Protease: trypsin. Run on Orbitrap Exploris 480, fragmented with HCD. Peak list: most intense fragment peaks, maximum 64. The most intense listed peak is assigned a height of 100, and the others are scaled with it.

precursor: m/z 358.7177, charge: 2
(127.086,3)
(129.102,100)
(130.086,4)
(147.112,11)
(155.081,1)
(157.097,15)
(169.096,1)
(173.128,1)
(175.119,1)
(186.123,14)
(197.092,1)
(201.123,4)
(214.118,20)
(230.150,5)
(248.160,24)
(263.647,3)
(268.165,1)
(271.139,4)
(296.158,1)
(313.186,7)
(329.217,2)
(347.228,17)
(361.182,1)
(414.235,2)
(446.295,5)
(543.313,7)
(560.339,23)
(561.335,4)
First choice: GVNVVTK
Conf.: 0.99
Formula: C31H57N9O10
Monoisotopic mass: 715.4228 Da
Explained intensity: 94%
Bond coverage: 5 of 6
Order taken from the database: G1-V2
Identified fragments:
129.102: a(2)
130.086: y(1)-NH3
147.112: y(1)
157.097: b(2)
173.128: int(VT-CO)
186.123: int(VN-CO)
201.123: int(VT)
214.118: int(VN)
230.150: y(2)-H2O
248.160: y(2)
271.139: b(3)
313.186: int(VNV)
329.217: y(3)-H2O
347.228: y(3)
414.235: int(NVVT)
446.295: y(4)
543.313: y(5)-NH3
560.339: y(5)